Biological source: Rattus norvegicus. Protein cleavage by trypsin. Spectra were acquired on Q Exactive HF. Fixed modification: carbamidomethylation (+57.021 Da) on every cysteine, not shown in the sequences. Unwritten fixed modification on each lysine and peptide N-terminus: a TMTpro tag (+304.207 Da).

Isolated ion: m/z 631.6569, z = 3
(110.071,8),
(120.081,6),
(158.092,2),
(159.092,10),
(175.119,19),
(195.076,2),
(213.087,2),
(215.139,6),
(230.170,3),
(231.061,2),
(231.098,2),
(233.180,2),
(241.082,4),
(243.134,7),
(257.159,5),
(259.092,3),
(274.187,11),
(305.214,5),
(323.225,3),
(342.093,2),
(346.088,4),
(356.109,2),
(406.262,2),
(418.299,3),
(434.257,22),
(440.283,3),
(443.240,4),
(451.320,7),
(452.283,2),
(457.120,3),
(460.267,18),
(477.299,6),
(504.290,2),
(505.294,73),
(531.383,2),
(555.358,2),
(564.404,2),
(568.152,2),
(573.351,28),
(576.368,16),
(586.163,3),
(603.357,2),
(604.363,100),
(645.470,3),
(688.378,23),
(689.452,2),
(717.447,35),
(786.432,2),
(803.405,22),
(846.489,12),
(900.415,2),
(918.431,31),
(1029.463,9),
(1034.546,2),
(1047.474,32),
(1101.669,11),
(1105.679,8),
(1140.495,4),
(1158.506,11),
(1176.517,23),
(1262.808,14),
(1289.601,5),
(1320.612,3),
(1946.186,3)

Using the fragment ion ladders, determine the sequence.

Neutral mass 1891.949 Da (precursor m/z 631.6569, 3+).

We read the y series from the C-terminus, starting from water plus a proton (19.018):
y1 175.119: +156.101 = R
y2 274.187: +99.068 = V
y3 460.267: +186.080 = W
y4 573.351: +113.084 = L/I
y5 688.378: +115.027 = D
y6 803.405: +115.027 = D
y7 918.431: +115.026 = D
y8 1047.474: +129.043 = E
y9 1176.517: +129.043 = E
y10 1289.601: +113.084 = L/I
Last y -> MH+ (whole peptide): 603.36 = maybe L/I + W, after taking off the terminal +304.21; order not shown

The b-ion series, read from the N-terminus, with a start of 1.007 (one proton):
b1 434.257: +433.250 = E with the terminal +304.21
b2 505.294: +71.037 = A
b3 604.363: +99.069 = V
b4 717.447: +113.084 = L/I
b5 846.489: +129.042 = E
b? 1320.612: +474.123 = a stretch of undetermined residues

Peptide: EAVLEEDDDLWVR | calculated mass: 1891.949 Da. The steps do not tell L from I, so the letters chosen there are not shown by the ladders.

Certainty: confident
Ions assigned: 158.092 y1-NH3 | 159.092 Imm-W | 175.119 y1 | 215.139 int. LE-CO | 231.061 int. DD | 231.098 int. EE-CO | 241.082 int. EE-H2O | 243.134 int. LE | 257.159 y2-NH3 | 259.092 int. EE | 274.187 y2 | 305.214 whole tag | 346.088 int. DDD | 406.262 a1 | 434.257 b1 | 443.240 y3-NH3 | 460.267 y3 | 477.299 a2 | 505.294 b2 | 573.351 y4 | 576.368 a3 | 604.363 b3 | 688.378 y5 | 689.452 a4 | 717.447 b4 | 803.405 y6 | 846.489 b5 | 900.415 y7-H2O | 918.431 y7 | 1029.463 y8-H2O | 1047.474 y8 | 1158.506 y9-H2O | 1176.517 y9 | 1289.601 y10 | 1320.612 b9